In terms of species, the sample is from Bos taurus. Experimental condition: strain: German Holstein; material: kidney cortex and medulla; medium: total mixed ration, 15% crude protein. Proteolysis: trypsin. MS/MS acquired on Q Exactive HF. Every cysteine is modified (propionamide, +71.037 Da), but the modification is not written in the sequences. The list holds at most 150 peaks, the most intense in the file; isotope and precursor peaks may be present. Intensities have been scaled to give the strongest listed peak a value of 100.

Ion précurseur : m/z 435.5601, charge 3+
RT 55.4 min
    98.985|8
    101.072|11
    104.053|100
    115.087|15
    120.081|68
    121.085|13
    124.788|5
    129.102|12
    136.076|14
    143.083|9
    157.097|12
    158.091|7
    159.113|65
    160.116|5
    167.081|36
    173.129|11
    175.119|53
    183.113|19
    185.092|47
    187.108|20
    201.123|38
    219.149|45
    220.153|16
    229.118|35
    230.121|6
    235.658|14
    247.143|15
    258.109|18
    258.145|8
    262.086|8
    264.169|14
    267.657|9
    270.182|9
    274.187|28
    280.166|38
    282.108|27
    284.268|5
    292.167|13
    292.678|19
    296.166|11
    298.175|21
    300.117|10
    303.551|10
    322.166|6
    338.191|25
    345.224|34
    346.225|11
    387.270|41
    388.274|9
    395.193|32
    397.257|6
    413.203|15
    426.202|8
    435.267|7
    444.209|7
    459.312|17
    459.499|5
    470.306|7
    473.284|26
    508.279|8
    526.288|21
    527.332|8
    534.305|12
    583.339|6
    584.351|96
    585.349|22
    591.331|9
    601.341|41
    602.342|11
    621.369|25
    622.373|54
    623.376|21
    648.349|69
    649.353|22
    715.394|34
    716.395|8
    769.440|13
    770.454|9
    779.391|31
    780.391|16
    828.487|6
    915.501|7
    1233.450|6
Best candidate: IDPSIMGGM(ox)IVR, probability 0.99
PTMs: oxidation on M9; Calculated monoisotopic mass: 1303.6628 Da; Explained intensity: 48%; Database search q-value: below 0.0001; Protein's organism: Bos taurus; Observed mass: 1303.658 Da
Fragment assignments:
104.053 immonium M
158.091 y1-NH3
175.119 y1
201.123 a2
229.118 b2
230.121 b2 M+1
235.658 y4-CH4SO++
262.086 int(GGM(ox))
264.169 y5-CH4SO++
267.657 y4++
274.187 y2
282.108 int(DPS-H2O)
296.166 y5++
298.175 a3
300.117 int(DPS)
387.270 y3
388.274 y3 M+1
395.193 b4-H2O
413.203 b4
470.306 y4-CH4SO
508.279 b5-H2O
526.288 b5
527.332 y5-CH4SO
534.305 y4
584.351 y6-CH4SO
585.349 y6-CH4SO M+1
591.331 y5
648.349 y6
649.353 y6 M+1
715.394 y7-CH4SO
716.395 y7-CH4SO M+1
779.391 y7
780.391 y7 M+1
915.501 y9-CH4SO